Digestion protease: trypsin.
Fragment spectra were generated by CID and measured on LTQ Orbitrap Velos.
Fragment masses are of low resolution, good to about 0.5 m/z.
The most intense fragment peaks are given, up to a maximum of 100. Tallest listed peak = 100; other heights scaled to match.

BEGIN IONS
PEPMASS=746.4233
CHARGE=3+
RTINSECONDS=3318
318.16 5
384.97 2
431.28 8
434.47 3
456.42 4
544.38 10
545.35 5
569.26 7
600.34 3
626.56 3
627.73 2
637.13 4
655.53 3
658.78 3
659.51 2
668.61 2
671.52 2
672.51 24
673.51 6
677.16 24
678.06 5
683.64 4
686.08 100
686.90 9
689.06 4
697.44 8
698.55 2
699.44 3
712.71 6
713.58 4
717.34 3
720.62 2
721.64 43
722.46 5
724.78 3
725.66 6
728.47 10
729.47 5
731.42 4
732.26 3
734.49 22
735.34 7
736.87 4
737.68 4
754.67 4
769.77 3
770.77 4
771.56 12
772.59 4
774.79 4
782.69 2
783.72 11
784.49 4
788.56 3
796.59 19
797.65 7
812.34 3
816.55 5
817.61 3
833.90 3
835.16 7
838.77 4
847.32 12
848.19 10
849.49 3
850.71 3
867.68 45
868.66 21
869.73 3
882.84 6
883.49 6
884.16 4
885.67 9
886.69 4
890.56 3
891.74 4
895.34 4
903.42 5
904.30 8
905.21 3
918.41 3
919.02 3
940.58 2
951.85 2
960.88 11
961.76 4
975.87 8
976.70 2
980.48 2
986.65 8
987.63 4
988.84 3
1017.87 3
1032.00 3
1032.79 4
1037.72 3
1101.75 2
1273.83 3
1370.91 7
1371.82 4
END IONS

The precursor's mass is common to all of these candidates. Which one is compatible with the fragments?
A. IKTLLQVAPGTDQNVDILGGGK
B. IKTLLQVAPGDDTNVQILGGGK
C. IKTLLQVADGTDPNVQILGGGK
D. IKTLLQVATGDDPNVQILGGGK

B.

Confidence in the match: very strong
Ion assignments: {"y5": 431.28, "y6": 544.38, "y7": 672.51, "y8": 771.56, "y9": 885.67, "y10": 986.65, "y11": 1101.75, "y14(2+)": 686.08, "y15(2+)": 721.64, "y17(2+)": 835.16, "b4": 456.42, "b6": 697.44, "b7": 796.59, "b8": 867.68, "b15(2+)": 783.72, "b16(2+)": 847.32, "b17(2+)": 904.30, "b18(2+)": 960.88, "b13(2+) or y14-H2O(2+)": 677.16, "y7+i": 673.51, "b6+i": 698.55, "y8+i": 772.59, "b7+i": 797.65, "b8+i": 868.66, "y9+i": 886.69, "y10+i": 987.63}